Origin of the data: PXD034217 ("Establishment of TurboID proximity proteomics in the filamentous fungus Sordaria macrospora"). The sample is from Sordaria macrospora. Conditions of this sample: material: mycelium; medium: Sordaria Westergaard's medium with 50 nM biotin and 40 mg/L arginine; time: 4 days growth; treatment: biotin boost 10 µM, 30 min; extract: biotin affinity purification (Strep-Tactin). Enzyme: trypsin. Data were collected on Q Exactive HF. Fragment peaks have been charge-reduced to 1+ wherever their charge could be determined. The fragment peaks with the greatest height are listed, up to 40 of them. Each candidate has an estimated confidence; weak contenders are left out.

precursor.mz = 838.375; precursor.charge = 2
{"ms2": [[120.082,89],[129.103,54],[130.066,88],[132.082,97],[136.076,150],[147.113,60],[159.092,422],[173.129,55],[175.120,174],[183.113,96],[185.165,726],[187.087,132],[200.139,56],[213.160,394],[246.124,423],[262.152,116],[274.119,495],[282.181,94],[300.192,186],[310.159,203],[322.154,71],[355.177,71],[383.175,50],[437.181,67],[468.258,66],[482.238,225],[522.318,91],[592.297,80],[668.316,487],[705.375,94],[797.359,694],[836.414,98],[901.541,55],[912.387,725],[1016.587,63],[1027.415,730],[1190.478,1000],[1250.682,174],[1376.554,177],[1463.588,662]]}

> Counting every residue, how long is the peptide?
13 residues long.

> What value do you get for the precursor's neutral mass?
From (m/z − 1.00728) × 2 we get 1674.735 Da.

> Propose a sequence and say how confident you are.
LVSWYDN(+0.98)EWGYSR [99%]

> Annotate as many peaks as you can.
y9 1190.48; y8 1027.42; a2 185.17; y7 912.39; y6 797.36; y11 1463.59; int. SW 274.12; y5 668.32; int. SW-CO 246.12; immonium W 159.09; b2 213.16; y4 482.24; b3 300.19; y10 1376.55; y1 175.12; immonium Y 136.08; y2 262.15; b3-H2O 282.18; int. SWY 437.18; b4-H2O 468.26

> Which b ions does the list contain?
b2 and b3.